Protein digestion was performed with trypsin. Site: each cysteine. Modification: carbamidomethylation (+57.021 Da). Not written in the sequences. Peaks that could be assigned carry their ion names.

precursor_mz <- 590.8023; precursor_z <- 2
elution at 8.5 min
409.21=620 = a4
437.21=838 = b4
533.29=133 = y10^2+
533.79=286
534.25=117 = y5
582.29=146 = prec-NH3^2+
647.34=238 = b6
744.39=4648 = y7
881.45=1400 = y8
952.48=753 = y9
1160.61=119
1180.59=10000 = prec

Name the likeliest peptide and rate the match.
1. DIAHPINSGTR, probability 99%

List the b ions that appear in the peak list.
b4 and b6.

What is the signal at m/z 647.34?
m/z 647.34 is identified as b6, representing the first 6 residues (DIAHPI), charge 1+.

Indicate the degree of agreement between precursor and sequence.
Expected m/z 590.8071; deviation -8.1 ppm.

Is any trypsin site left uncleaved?
Missed cleavages: none.